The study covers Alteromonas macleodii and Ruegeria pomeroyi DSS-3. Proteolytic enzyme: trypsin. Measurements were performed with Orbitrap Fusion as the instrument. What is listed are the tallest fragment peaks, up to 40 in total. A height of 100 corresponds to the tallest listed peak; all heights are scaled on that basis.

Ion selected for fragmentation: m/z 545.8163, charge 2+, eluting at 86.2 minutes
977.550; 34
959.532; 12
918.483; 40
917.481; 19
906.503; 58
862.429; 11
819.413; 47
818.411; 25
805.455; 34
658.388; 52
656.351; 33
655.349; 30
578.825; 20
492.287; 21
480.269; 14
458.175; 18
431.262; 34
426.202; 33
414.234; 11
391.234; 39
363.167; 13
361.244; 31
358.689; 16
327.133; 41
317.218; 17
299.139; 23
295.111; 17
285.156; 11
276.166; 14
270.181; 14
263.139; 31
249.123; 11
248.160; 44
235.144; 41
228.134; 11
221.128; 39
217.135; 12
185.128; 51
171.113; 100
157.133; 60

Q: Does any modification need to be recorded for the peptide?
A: No, there is none to report.

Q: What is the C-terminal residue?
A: Lysine, symbol K.

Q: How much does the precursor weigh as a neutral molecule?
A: Neutral mass: 1089.618 Da; formula: (m/z − 1.00728) × 2.

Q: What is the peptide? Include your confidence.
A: {"IATFNINGIK": "99%"}

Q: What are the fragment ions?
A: a2 = 157.13 | b2 = 185.13 | internal-ING = 285.16 | y3 = 317.22 | internal-TFN = 363.17 | y4-NH3 = 414.23 | y4 = 431.26 | y9-H2O++ = 480.27 | y6 = 658.39 | y7 = 805.46 | y8 = 906.50 | y9-H2O = 959.53

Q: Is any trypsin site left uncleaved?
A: Missed sites: 0.